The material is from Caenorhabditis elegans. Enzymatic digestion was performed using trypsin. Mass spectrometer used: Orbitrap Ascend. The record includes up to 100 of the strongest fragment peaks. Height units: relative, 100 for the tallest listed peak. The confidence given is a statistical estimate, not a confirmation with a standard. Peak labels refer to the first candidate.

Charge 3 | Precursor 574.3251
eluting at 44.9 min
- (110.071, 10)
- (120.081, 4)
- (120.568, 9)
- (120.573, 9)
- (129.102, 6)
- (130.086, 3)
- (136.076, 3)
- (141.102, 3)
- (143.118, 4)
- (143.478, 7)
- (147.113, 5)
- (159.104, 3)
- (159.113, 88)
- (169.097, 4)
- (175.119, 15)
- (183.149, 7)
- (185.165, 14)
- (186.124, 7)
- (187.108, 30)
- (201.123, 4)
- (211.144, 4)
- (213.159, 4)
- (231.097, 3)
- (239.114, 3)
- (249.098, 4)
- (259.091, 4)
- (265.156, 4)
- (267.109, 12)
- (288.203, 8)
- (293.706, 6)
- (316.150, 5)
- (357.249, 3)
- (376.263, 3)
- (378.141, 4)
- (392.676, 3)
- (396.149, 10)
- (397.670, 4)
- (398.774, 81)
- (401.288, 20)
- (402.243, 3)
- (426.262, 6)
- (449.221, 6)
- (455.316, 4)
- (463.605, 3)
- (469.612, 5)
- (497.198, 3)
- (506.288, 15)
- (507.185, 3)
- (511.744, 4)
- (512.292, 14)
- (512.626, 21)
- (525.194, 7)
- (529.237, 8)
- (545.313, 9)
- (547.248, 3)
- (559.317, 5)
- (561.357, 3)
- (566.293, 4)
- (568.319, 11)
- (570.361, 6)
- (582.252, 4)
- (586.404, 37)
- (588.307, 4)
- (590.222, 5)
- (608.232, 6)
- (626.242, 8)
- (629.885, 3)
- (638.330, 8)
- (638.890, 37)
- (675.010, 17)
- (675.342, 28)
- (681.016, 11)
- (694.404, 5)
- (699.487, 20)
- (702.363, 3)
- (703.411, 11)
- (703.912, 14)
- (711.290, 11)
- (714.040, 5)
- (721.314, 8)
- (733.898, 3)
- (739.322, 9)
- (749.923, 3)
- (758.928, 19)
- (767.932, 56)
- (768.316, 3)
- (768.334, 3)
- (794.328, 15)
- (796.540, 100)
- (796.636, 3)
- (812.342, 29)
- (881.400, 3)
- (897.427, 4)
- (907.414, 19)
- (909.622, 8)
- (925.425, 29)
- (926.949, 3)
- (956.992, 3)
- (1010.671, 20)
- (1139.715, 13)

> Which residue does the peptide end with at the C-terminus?
Arginine (R).

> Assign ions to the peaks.
y1 175.119, y2 288.203, y3 401.288, y4 586.404, y4++ 293.706, y5 699.487, y6 796.540, y6++ 398.774, y7 909.622, y7++ 455.316, y8 1010.671, y9 1139.715, y9++ 570.361, y10++ 638.890, y11++ 703.411, y12++ 767.932, y12+++ 512.292, y13+++ 545.313, b2 187.108, b3 316.150, b5 582.252, b6 711.290, b7 812.342, b8 925.425, b9++ 511.744, y9-H2O++ 561.357, y10-H2O++ 629.885, y11-H2O++ 694.404, y12-H2O++ 758.928, b2-H2O 169.097, b7-H2O 794.328, b7-H2O++ 397.670, b8-H2O 907.414, a2 159.113, a8 897.427, parent-H2O+++ 568.319, int LP-CO 183.149, int LP 211.144, int ET 231.097, int EH-CO 239.114, int EH-H2O 249.098, int EE 259.091, int EH 267.109, int EEH-H2O 378.141, int EEH 396.149, int EHET 497.198, int EEHE 525.194, H immonium 110.071, y12+++ M+1 512.626, y11++ M+1 703.912

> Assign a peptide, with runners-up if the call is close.
SVEEHETLPLK[Carbamidomethyl]IIR
Confidence: high